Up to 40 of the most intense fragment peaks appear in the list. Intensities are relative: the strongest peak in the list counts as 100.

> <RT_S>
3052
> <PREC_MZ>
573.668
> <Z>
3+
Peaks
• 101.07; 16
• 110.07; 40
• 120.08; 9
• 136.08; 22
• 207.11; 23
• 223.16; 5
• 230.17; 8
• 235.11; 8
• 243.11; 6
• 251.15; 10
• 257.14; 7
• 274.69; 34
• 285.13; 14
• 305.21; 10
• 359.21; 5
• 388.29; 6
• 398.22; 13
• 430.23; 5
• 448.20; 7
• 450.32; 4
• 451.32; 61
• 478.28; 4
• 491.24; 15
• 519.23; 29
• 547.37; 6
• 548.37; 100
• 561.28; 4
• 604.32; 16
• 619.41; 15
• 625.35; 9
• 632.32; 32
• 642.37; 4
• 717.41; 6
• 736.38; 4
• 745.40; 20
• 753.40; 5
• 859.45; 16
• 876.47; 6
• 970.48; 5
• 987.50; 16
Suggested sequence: AYFHLLNQIAPK(tmtpro)
Assignment confidence: 99%
Elemental formula: C76[13C]7H128N18[15N]2O19
Matched intensity: 91%
Cleavages seen: 9 of 11
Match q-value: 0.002
Order not shown by the fragments: A1-Y2, F3-H4
What each peak is:
- 548.37: y_2
- 451.32: y_1
- 110.07: imm H
- 274.69: y_2++
- 632.32: b_5
- 519.23: b_4
- 207.11: a_2
- 136.08: imm Y
- 745.40: b_6
- 101.07: imm Q
- 604.32: a_5
- 987.50: b_8
- 859.45: b_7
- 619.41: y_3
- 491.24: a_4
- 285.13: int(FH)
- 398.22: int(FHL)
- 251.15: int(HL)
- 305.21: tag ion
- 120.08: imm F
- 235.11: b_2
- 448.20: int(YFH)
- 257.14: int(FH-CO)
- 243.11: int(NQ)
- 717.41: a_6
- 223.16: int(HL-CO)
- 430.23: b_7++
- 970.48: b_8-NH3
- 561.28: int(YFHL)
- 478.28: int(HLLN)

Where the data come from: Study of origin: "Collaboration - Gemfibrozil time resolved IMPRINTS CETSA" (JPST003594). Sample origin: Homo sapiens. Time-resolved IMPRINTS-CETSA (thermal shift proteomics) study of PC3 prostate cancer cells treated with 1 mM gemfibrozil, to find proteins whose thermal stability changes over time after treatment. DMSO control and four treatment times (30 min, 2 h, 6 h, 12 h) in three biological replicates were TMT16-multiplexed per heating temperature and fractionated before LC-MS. PC3 cells treated with gemfibrozil or DMSO, heat-challenged at several temperatures, soluble proteins digested, TMT16 labelled and pooled per temperature, fractionated offline, analysed on a Q Exactive. Sample conditions: strain: PC3; fraction: 18. Enzyme used for proteolysis: trypsin. The mass spectrometer used was Q Exactive, with HCD as the fragmentation method.